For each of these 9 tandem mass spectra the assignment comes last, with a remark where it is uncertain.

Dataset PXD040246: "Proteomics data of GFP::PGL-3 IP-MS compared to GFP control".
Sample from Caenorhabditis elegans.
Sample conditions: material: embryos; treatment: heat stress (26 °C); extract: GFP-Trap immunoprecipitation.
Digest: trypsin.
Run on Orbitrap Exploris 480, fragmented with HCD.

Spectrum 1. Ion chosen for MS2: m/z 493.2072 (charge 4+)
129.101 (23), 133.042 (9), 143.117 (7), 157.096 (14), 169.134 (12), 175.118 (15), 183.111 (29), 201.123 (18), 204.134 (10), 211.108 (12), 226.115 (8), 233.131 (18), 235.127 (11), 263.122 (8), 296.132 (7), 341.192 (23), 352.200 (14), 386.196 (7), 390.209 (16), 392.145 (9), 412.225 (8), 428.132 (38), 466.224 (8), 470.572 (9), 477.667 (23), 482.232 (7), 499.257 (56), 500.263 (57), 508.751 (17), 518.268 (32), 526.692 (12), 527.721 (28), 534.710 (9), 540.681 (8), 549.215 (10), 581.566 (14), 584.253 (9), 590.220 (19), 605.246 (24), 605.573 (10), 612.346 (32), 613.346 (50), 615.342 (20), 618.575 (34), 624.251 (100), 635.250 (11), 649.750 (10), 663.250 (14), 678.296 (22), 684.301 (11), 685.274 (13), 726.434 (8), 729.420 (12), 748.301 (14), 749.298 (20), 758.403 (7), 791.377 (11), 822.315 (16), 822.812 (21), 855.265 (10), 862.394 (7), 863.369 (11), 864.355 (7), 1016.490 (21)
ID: VGAVNC(cam)AEDPQLC(cam)QSQR + a calcium ion in place of two protons (+37.947 Da) (site open)
Posterior probability: 0.90
Source protein: DnaJ homolog subfamily C member 10 (dnj-27, Q9XWE1)
Ions assigned:
mz,ion
129.101,a2
133.042,imm C(cam)
157.096,b2
175.118,y1
390.209,y3
500.263,y4-H2O
508.751,y8++
518.268,y4
584.253,b6-NH3
649.750,y10++
678.296,y5
685.274,y11++
791.377,y6
822.315,y13++
822.812,y13++ 13C
1016.490,y8

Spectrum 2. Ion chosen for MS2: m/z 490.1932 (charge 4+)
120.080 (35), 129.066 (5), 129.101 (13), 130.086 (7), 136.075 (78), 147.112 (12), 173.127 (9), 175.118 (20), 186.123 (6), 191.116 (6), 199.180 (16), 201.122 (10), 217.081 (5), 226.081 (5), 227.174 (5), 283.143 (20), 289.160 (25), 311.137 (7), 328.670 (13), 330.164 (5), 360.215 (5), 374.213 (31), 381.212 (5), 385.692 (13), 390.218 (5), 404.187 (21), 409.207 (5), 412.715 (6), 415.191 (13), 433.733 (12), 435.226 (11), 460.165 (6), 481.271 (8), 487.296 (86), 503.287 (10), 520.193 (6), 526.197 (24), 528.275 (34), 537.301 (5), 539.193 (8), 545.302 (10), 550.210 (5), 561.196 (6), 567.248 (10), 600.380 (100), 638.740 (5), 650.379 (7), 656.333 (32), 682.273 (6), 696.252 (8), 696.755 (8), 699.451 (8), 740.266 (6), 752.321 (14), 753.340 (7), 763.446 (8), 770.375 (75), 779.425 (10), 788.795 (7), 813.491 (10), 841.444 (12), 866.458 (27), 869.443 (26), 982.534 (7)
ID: YFAPGSDVSDAQDYDGGR + a calcium ion in place of two protons (+37.947 Da) (site open)
Posterior probability: 0.75
Ions assigned:
mz,ion
120.080,imm F
136.075,imm Y
175.118,y1
283.143,a2
289.160,y3
311.137,b2
404.187,y4
561.196,y10++
567.248,y5
682.273,y6
740.266,y14++
788.795,y15++

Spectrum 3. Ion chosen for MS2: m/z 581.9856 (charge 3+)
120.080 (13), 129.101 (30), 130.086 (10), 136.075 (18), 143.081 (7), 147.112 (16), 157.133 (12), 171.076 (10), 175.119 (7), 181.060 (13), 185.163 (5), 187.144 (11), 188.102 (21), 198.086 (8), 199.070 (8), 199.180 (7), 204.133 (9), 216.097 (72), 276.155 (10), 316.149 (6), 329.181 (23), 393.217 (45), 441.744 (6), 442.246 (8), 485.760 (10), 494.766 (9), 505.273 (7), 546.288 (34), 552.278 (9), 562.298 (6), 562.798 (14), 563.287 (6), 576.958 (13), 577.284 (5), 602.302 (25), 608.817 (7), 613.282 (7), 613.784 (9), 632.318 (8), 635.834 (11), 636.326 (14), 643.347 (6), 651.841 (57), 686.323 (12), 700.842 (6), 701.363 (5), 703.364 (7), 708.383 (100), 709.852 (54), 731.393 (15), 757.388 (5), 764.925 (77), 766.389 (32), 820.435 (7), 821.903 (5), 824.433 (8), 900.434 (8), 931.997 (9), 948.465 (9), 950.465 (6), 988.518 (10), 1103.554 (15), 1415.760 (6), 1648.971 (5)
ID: SQLLVVRPEM(diox)PSSLR
Posterior probability: 0.35
Ions assigned:
mz,ion
175.119,y1
188.102,a2
198.086,b2-H2O
199.070,b2-NH3
216.097,b2
329.181,b3
602.302,y10++
651.841,y11++
708.383,y12++
764.925,y13++
820.435,y14-NH3++
1415.760,y12

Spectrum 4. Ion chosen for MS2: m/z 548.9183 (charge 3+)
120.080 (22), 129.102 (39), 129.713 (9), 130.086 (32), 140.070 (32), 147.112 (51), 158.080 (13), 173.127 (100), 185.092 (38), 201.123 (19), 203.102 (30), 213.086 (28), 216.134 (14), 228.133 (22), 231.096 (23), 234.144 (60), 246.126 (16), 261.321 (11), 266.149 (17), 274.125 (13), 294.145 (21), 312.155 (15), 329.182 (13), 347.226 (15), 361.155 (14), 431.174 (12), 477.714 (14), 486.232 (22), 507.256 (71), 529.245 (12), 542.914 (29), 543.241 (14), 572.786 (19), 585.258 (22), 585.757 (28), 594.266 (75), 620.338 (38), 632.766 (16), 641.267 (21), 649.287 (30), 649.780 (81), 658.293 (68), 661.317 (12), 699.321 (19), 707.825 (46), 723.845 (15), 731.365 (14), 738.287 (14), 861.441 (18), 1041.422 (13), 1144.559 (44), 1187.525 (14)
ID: ETVQSESNQIC(cam)LSK, carrying a sodium ion in place of a proton (+21.982 Da) at an undetermined site
Posterior probability: 0.90
Source protein: Elongation factor 2 (eef-2, P29691)
Ions assigned:
mz,ion
129.102,y1-H2O
130.086,y1-NH3
147.112,y1
173.127,internal TV-CO
201.123,internal TV
203.102,a2
213.086,b2-H2O
216.134,y2-H2O
228.133,internal VQ
231.096,b2
234.144,y2
312.155,b3-H2O
329.182,internal TVQ
347.226,y3
361.155,internal C(cam)LS
507.256,y4
542.914,parent-H2O+++
543.241,parent-NH3+++
585.258,y10-H2O++
585.757,y10-NH3++
594.266,y10++
620.338,y5
649.287,y11-H2O++
649.780,y11-NH3++
658.293,y11++
699.321,y12-NH3++
707.825,y12++
731.365,y6-NH3
1187.525,y10

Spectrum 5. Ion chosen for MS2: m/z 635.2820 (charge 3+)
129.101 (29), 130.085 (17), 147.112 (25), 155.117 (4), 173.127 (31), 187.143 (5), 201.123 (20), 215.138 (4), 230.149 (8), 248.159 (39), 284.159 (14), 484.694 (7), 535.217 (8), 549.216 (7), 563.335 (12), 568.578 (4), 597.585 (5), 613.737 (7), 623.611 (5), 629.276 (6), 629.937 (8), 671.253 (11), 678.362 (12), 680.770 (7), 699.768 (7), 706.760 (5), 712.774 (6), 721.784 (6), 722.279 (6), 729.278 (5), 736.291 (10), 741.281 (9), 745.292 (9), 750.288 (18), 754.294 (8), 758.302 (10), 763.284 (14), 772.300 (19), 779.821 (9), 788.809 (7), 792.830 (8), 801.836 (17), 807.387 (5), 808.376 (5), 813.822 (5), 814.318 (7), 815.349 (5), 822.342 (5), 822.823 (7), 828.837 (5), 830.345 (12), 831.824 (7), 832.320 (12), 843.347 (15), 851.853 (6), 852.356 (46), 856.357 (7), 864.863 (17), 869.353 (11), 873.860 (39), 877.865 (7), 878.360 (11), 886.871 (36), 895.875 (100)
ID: ISTLEEEQEEDTTITK + a calcium ion in place of two protons (+37.947 Da) (site open)
Posterior probability: 0.90
Source protein: Guanyl-specific ribonuclease pgl-3 (pgl-3, G5EBV6)
Ions assigned:
mz,ion
129.101,y1-H2O
130.085,y1-NH3
147.112,y1
173.127,a2
187.143,internal TL-CO
201.123,b2
215.138,internal TL
230.149,y2-H2O
248.159,y2
284.159,b3-H2O
563.335,y5
597.585,y15+++
629.276,parent-H2O+++
678.362,y6
680.770,y11++
736.291,y12-H2O++
745.292,y12++
792.830,y13-H2O++
801.836,y13++
843.347,y14-H2O++
852.356,y14++
886.871,y15-H2O++
895.875,y15++

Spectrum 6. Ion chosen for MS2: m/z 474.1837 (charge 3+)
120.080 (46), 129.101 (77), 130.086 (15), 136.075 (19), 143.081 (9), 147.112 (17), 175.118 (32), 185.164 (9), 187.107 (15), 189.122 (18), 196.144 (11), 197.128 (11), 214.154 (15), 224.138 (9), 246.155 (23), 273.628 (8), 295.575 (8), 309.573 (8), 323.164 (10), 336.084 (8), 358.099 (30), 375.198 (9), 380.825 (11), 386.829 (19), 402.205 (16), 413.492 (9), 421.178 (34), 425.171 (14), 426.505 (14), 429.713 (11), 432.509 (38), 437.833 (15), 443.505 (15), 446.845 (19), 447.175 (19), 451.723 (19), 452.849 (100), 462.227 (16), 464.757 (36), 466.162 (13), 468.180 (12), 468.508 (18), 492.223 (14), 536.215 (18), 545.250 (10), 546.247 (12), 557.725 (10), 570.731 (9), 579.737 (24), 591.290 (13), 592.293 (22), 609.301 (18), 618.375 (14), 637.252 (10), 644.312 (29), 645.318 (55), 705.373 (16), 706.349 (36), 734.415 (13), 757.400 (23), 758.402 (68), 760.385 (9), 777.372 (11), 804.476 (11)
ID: M(ox)DSTEPPFSEAR plus a calcium ion in place of two protons (+37.947 Da), site not determined
Posterior probability: 0.90
Source protein: Elongation factor 1-alpha (eef-1A.1, P53013)
Ions assigned:
mz,ion
120.080,imm F
175.118,y1
246.155,y2
375.198,y3
386.829,y10+++
402.205,y7++
425.171,y11+++
452.849,parent-CH4SO+++
462.227,y4
468.180,parent-H2O+++
468.508,parent-NH3+++
536.215,y9++
570.731,y10-H2O++
579.737,y10++
591.290,y5-H2O
609.301,y5
637.252,y11++
706.349,y6

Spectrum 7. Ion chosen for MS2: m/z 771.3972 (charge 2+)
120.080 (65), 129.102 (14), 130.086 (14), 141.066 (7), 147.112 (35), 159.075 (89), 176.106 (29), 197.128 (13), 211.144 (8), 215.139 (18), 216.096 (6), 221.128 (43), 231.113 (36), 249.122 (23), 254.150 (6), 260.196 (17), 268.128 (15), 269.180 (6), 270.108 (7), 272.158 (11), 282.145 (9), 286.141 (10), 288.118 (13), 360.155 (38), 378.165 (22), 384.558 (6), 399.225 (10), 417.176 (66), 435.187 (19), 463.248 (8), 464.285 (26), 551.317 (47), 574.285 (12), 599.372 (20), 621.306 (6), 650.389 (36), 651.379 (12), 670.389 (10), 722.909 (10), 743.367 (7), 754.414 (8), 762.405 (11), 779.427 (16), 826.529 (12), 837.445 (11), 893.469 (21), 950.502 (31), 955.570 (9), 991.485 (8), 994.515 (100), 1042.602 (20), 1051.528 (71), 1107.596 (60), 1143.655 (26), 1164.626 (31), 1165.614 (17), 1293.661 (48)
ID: FTE(cam)ITNEVSGFIK
Posterior probability: 0.70
Ions assigned:
mz,ion
120.080,imm F
129.102,y1-H2O
130.086,y1-NH3
147.112,y1
197.128,internal IT-H2O
215.139,internal IT
216.096,internal TN
221.128,a2
231.113,b2-H2O
249.122,b2
260.196,y2
270.108,internal TE(cam)-H2O
288.118,internal TE(cam)
417.176,b3-H2O
435.187,b3
464.285,y4
551.317,y5
650.389,y6
779.427,y7
893.469,y8
994.515,y9
1107.596,y10
1293.661,y11

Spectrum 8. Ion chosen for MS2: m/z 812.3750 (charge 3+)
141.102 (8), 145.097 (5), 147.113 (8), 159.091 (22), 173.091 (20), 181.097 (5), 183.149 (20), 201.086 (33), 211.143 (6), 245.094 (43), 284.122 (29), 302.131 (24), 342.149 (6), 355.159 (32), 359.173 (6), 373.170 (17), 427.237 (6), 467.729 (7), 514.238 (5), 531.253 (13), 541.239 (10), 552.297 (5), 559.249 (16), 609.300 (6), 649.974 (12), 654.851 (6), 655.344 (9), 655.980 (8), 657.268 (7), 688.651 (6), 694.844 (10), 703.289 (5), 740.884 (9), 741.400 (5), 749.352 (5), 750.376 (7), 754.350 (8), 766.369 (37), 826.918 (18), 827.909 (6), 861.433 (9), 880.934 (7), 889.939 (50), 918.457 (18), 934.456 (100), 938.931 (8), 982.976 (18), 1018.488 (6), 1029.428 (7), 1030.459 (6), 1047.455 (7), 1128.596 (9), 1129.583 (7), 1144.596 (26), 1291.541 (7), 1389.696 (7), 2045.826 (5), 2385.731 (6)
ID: AETAWGSGDATPM(ox)PLPAP(ox)TNQYK
Posterior probability: 0.30
Ions assigned:
mz,ion
147.113,y1
159.091,imm W
173.091,a2
183.149,internal PL-CO
201.086,b2
211.143,internal PL
245.094,internal PM(ox)
284.122,b3-H2O
302.131,b3
342.149,internal PM(ox)P
355.159,b4-H2O
373.170,b4
467.729,y8++
531.253,a5
541.239,b5-H2O
559.249,b5
694.844,y12++
749.352,y6-NH3
766.369,y6
934.456,y8
938.931,y18++
1029.428,b11-H2O
1144.596,y10

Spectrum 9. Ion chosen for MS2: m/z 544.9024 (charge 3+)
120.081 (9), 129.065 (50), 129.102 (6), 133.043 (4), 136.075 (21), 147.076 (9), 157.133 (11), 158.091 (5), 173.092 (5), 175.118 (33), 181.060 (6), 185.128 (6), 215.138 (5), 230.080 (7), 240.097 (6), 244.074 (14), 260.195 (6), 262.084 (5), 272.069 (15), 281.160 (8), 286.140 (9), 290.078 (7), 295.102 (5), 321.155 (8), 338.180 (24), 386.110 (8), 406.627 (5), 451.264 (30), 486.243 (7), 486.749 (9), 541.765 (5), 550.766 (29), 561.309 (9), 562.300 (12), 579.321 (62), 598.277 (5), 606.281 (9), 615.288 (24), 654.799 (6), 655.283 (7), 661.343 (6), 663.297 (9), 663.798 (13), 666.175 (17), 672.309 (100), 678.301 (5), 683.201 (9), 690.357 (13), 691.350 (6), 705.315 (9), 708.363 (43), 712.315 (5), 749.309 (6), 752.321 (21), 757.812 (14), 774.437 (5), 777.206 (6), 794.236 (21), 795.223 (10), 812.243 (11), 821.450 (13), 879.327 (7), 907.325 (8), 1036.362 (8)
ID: EC(cam)NEEQLEQIYR, carrying a sodium ion in place of a proton (+21.982 Da) at an undetermined site
Posterior probability: 0.90
Source protein: Vitellogenin-6 (vit-6, P18948)
Ions assigned:
mz,ion
133.043,imm C(cam)
136.075,imm Y
158.091,y1-NH3
175.118,y1
262.084,a2
272.069,b2-H2O
290.078,b2
321.155,y2-NH3
338.180,y2
386.110,b3-H2O
451.264,y3
541.765,y8-H2O++
550.766,y8++
561.309,y4-H2O
562.300,y4-NH3
579.321,y4
606.281,y9-H2O++
615.288,y9++
663.297,y10-H2O++
663.798,y10-NH3++
666.175,b5-H2O
672.309,y10++
690.357,y5-H2O
708.363,y5
752.321,y11++
794.236,b6-H2O
795.223,b6-NH3
812.243,b6
821.450,y6
1036.362,b8-H2O